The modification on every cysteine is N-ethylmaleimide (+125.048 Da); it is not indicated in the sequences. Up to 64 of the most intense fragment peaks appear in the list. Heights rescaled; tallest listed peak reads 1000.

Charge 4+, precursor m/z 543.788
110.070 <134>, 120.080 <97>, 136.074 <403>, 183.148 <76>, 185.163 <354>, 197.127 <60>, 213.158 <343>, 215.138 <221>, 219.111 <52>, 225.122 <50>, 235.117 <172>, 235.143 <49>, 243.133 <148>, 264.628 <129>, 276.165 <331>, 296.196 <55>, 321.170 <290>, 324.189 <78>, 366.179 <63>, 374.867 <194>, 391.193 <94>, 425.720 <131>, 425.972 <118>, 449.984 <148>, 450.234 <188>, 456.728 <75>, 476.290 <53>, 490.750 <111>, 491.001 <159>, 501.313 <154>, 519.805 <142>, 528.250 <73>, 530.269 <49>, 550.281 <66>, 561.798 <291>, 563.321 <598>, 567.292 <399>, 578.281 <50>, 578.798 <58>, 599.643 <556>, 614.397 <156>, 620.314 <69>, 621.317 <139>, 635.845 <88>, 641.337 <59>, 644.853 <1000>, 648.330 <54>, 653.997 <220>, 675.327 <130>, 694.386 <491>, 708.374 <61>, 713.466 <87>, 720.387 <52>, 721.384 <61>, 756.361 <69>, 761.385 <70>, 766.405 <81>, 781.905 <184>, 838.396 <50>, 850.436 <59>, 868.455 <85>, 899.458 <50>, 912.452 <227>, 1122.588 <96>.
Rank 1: VLYPHFVGHPIGVDLHDTR
Assignment confidence: firm, 99%
Elemental formula: C101H150N28O26; Cleavages seen: 12 of 18; Precursor neutral mass: 2171.123 Da
Peak labels: 276.165 is y2+ +TR; 391.193 is y3+ +D; 528.250 is y4+ +H; 264.628 is y4++; 641.337 is y5+ +L; 321.170 is y5++; 756.361 is y6+ +D; 912.452 is y8+ +GV; 456.728 is y8++; 1122.588 is y10+ +PI; 561.798 is y10++; 374.867 is y10+++; 708.374 is y13++ +VGH; 781.905 is y14++ +F; 850.436 is y15++ +H; 567.292 is y15+++; 599.643 is y16+++ +P; 449.984 is y16++++; 653.997 is y17+++ +Y; 490.750 is y17++++; 213.158 is b2+ +VL; 766.405 is b14++; 838.396 is y7-NH3+; 621.317 is y11-H2O++; 185.163 is a2+; 235.117 is internal PH; 110.070 is Imm-H; 120.080 is Imm-F; 136.074 is Imm-Y; 450.234 is y16++++ iso1; 491.001 is y17++++ iso1

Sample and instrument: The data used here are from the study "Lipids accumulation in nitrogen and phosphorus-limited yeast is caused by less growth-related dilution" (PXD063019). Species in the dataset: Yarrowia lipolytica and Rhodotorula toruloides. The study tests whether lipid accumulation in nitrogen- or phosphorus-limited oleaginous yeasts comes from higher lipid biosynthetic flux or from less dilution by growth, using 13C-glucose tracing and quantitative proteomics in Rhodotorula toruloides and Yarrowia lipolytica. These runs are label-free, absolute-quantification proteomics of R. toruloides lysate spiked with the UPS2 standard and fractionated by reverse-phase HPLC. Conditions of this sample: strain: IFO0880; material: cells; method: label-free data-dependent acquisition, Orbitrap Fusion Lumos. Enzymatic digestion was performed using trypsin. Fragmented by HCD.